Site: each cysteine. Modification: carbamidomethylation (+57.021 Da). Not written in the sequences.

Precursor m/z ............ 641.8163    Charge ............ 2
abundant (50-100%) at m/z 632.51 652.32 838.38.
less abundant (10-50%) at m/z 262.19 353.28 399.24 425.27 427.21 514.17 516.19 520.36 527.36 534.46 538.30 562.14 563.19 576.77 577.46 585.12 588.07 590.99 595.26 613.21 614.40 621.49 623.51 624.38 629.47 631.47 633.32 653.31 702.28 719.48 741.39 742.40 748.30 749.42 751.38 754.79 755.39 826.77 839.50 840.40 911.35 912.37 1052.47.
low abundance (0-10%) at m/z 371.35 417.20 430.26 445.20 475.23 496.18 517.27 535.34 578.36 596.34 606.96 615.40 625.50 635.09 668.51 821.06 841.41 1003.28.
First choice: ETDVSVNLYSR
Estimated confidence: confident, 99%
Molecular formula: C54H87N15O21 | Mass error: -1.6 ppm | Matched intensity: 38% | Bonds covered: 8 of 10 | Neutral mass: 1281.618 Da | Order not fixed by the main ion series: D3-V4, S10-R11
Fragment assignments: {"262.19": "y2 +SR", "425.27": "y3 +Y", "538.30": "y4 +L", "652.32": "y5 +N", "751.38": "y6 +V", "838.38": "y7 +S", "1052.47": "y9 +DV", "577.46": "y10²⁺ +T", "445.20": "b4", "427.21": "b4-H2O", "514.17": "b5-H2O", "613.21": "b6-H2O", "417.20": "a4", "632.51": "precursor-H2O²⁺", "653.31": "y5 isotope", "839.50": "y7 isotope"}

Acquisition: The material is from Magallana gigas. Experimental condition: material: gill mitochondria; extract: phosphoprotein-enriched mitochondrial proteins. Enzymatic digestion was performed using trypsin. MS2 resolution: low (0.5 m/z tolerance).